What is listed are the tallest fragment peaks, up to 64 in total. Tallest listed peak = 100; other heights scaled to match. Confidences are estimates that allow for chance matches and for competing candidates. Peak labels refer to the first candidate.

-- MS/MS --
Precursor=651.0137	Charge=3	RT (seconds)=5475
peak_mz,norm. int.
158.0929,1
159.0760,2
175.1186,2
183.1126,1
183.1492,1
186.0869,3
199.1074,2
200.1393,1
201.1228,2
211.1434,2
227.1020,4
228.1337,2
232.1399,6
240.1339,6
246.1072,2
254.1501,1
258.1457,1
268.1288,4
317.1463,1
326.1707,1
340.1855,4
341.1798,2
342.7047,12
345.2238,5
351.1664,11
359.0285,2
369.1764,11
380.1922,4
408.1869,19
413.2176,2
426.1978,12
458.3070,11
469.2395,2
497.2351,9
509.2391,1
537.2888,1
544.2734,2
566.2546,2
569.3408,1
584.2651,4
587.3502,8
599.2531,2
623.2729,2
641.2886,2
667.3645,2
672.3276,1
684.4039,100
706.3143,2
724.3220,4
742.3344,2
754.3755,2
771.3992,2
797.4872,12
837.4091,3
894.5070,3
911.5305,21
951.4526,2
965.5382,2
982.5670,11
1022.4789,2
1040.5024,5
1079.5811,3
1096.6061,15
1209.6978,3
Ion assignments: {"175.1186": "y1 +R", "232.1399": "y2 +G", "345.2238": "y3 +L", "458.3070": "y4 +L", "587.3502": "y5 +E", "684.4039": "y6 +P", "342.7047": "y6 2+", "797.4872": "y7 +L", "911.5305": "y8 +N", "982.5670": "y9 +A", "1096.6061": "y10 +N", "1209.6978": "y11 +L", "268.1288": "b3 +[-17.0265]-QGV", "369.1764": "b4 +T", "426.1978": "b5 +G", "497.2351": "b6 +A", "584.2651": "b7 +S", "641.2886": "b8 +G", "742.3344": "b9 +T", "1040.5024": "b12 +LNA", "158.0929": "y1-NH3", "569.3408": "y5-H2O", "894.5070": "y8-NH3", "965.5382": "y9-NH3", "1079.5811": "y10-NH3", "351.1664": "b4-H2O", "408.1869": "b5-H2O", "566.2546": "b7-H2O", "623.2729": "b8-H2O", "724.3220": "b9-H2O", "837.4091": "b10-H2O", "951.4526": "b11-H2O", "240.1339": "a3", "341.1798": "a4", "469.2395": "a6", "159.0760": "int(TG)", "183.1126": "int(VT-H2O)", "183.1492": "int(LP-CO)", "186.0869": "int(NA)", "199.1074": "int(PE-CO)", "200.1393": "int(LN-CO)", "201.1228": "int(VT)", "211.1434": "int(LP)", "227.1020": "int(PE)", "228.1337": "int(LN)", "246.1072": "int(SGT)", "258.1457": "int(GVT)", "317.1463": "int(TGAS)", "340.1855": "int(LPE)"}
Assignment: [-17.0265]-QGVTGASGTLNANLPELLGR (99%)
Theoretical neutral mass: 1950.0171 Da | Cleavages seen: 17 of 19 | From protein: Tryptophan synthase (SMACR_08139, A0A8S8ZDN7) | Residues: 180-199 | Protein's organism: Sordaria macrospora

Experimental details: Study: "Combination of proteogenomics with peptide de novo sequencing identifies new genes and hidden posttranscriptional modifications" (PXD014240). Biological source: Sordaria macrospora. Sample conditions: strain: R19027 (wild type); genotype: wild type; genome: PRJNA391581; material: mycelium; time: 7 days; medium: BMM liquid medium; method: trypsin digestion, pH 8. Digestion enzyme: trypsin.